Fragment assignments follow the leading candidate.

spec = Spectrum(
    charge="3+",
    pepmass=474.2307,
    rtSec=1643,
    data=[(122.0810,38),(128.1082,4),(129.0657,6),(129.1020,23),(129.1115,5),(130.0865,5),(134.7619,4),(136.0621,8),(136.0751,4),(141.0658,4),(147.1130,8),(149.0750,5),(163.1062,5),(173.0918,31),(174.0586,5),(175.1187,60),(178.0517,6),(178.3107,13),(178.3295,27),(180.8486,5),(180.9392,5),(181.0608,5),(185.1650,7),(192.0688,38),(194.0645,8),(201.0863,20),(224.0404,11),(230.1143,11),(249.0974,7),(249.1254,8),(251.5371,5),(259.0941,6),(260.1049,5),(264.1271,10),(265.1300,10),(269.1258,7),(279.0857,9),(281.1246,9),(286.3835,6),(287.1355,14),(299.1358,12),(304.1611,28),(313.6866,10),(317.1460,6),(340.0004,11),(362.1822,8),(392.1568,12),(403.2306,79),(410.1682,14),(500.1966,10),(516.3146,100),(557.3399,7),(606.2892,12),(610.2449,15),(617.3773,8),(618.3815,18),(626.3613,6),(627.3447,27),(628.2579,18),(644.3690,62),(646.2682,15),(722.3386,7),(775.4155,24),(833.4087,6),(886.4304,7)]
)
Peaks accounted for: 175.1187 [y1], 304.1611 [y2], 403.2306 [y3], 516.3146 [y4], 644.3690 [y5], 775.4155 [y6], 201.0863 [b2], 646.2682 [b6], 287.1355 [y2-NH3], 626.3613 [y5-H2O], 627.3447 [y5-NH3], 313.6866 [y5-H2O++], 500.1966 [b5-H2O], 628.2579 [b6-H2O], 173.0918 [a2], 259.0941 [internal EE], 260.1049 [internal QM], 299.1358 [internal TSQ-H2O], 317.1460 [internal TSQ]
Top candidate: AEETSQMQLVER, 0.99
Chemical formula: C57H97N17O23S
Calculated monoisotopic mass: 1419.6664 Da
Matched intensity: 54%
Bond coverage: 7 of 11
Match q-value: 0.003
Observed mass: 1419.670 Da

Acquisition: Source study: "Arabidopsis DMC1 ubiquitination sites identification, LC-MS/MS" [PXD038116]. Sample conditions: organism: Arabidopsis thaliana; material: recombinant DMC1 protein purified from Escherichia coli; treatment: in vitro ubiquitination assay. Proteins were cut into peptides with trypsin. MS used: Orbitrap Fusion Lumos.